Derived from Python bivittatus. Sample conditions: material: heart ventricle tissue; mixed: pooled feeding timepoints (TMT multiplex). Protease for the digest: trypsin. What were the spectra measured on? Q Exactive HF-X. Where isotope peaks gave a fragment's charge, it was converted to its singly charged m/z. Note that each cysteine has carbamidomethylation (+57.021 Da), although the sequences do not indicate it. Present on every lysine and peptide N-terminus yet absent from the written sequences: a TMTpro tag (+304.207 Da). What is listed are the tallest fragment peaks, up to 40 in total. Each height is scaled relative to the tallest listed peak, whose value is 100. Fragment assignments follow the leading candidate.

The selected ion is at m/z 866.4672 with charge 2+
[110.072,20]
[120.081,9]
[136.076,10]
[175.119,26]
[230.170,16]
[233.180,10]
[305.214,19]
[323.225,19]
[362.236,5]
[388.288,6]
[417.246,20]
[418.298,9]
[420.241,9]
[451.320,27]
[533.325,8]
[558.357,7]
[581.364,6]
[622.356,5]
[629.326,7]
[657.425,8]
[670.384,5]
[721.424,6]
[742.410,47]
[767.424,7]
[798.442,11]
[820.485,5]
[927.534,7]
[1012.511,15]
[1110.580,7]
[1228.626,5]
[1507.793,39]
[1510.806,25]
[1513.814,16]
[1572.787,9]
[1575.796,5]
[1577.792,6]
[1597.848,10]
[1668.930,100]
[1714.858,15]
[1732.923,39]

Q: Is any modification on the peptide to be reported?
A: Yes, the peptide carries oxidation on M2 and deamidation on Q12.

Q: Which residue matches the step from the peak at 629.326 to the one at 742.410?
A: The residue matching the gap of 113.084 is leucine or isoleucine (L/I), residue mass 113.084.

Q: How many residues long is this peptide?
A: 13 residues.

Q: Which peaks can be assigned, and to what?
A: y1 at 175.119 | intact tag at 305.214 | b1 at 362.236 | y3 at 417.246 | b3-CH4SO at 558.357 | b3 at 622.356 | y5 at 629.326 | b4-CH4SO at 657.425 | b4 at 721.424 | y6 at 742.410 | y10 at 1110.580

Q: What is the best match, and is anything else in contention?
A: GM(ox)LVGPDIPDIQ(deam)R
Conf.: firm
Close rivals: none

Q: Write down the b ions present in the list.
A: b1, b3 and b4.

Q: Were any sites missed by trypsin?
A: Count: 0.

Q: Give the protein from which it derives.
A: Nebulette isoform X1 (NEBL, A0A9F2NVJ8), residues 570 to 582.